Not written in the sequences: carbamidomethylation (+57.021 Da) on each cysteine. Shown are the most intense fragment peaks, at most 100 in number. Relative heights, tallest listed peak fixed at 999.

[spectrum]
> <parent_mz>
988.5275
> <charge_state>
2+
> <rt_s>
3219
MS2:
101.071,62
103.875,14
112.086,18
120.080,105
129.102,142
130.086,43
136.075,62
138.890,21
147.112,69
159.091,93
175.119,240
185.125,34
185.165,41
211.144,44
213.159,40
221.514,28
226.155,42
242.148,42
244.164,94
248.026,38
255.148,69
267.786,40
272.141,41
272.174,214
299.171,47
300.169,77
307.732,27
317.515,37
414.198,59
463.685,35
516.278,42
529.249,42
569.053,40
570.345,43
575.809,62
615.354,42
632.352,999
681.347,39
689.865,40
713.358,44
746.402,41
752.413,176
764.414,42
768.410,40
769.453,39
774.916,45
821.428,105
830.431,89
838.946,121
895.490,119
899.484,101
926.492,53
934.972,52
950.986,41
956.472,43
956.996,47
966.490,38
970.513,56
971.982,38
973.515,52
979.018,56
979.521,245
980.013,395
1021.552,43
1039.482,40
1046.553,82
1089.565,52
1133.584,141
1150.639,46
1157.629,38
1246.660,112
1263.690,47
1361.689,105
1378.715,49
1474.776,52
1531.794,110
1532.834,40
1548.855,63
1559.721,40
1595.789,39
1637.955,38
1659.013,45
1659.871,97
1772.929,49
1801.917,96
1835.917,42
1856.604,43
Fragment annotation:
y1 +R 175.119
y6 769.453
y9++ +SFF 575.809
y10 +L 1263.690
y10++ 632.352
y11 +D 1378.715
y11++ 689.865
y12++ +L 746.402
y13 +G 1548.855
y13++ 774.916
y14++ +Q 838.946
y15++ +L 895.490
b2 +WL 300.169
b6 713.358
b15 1801.917
y6-NH3 752.413
y7-NH3 899.484
y8-NH3 1046.553
y9-NH3 1133.584
y10-NH3 1246.660
y11-NH3 1361.689
y11-NH3++ 681.347
y12-NH3 1474.776
y13-NH3 1531.794
y14-NH3 1659.871
y14-NH3++ 830.431
y15-NH3 1772.929
a2 272.174
p-H2O++ 979.521
p-NH3++ 980.013
internal LQ 242.148
internal LQG 299.171
internal QGLD 414.198
imm. Q 101.071
imm. R-NH3 112.086
imm. F 120.080
imm. W 159.091
Peptide: WLQGLDLSFFPRNINR, near certain, 99%
Monoisotopic mass: 1975.0428 Da; Mass error: -1.2 ppm; Matched intensity: 66%; Bonds covered: 9 of 15; Order not shown by the fragments: S8-F10, P11-N15

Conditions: Sample conditions: run type: standard. Fragmentation by HCD. No biological sample was used; the peptides were synthesised.